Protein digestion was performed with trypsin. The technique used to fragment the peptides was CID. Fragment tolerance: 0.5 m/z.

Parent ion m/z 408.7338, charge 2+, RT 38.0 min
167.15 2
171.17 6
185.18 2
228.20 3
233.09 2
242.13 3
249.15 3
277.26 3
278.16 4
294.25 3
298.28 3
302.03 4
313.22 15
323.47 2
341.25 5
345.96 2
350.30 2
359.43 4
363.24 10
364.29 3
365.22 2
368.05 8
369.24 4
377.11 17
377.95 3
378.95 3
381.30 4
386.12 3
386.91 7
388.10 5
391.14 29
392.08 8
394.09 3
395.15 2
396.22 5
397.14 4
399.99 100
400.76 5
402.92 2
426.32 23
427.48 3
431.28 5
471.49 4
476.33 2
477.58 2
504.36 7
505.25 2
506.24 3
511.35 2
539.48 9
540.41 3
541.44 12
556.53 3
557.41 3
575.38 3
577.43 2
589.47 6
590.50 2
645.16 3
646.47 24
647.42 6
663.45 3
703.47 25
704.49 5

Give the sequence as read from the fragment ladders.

For the precursor at m/z 408.7338 in charge state 2+, the neutral mass is 815.453 Da.

y series | from C-terminus | start H2O + H+ (19.018):
y(n) 185.18: +166.16 = a stretch of undetermined residues
y(n) 242.13: +56.95 = G
y(n) 313.22: +71.09 = A
y(n) 426.32: +113.10 = L/I
y(n) 589.47: +163.15 = Y
y(n) 646.47: +57.00 = G
y(n) 703.47: +57.00 = G
Going from the last y ion to the whole peptide (MH+): 112.99 = L/I

We read the b series from the N-terminus, starting from a proton (1.007):
b2 171.17: +170.16 = a gap (could be A + V, or G + L/I, in either order)
b3 228.20: +57.03 = G
b4 391.14: +162.94 = Y
b5 504.36: +113.22 = L/I
b6 575.38: +71.02 = A
Whole peptide (MH+, less water) minus the last b ion: 223.07 = a stretch of undetermined residues

That gives LGGYLAG<gap 166.16>; these steps do not settle the rest. L is written for L/I.

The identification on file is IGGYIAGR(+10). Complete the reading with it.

166.16: R(+10), 166.109 by calculation
The whole peptide comes to 815.453 Da, against 815.453 measured.

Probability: 99%
Peak assignments: y1-H2O at 167.15, b2 at 171.17, y1 at 185.18, b3 at 228.20, y2 at 242.13, y3 at 313.22, a4 at 363.24, b4 at 391.14, b4 isotope at 392.08, prec-H2O++ at 399.99, y4 at 426.32, y4 isotope at 427.48, b5 at 504.36, b5 isotope at 505.25, b6 at 575.38, y5 at 589.47, y5 isotope at 590.50, y6 at 646.47, y6 isotope at 647.42, y7 at 703.47, y7 isotope at 704.49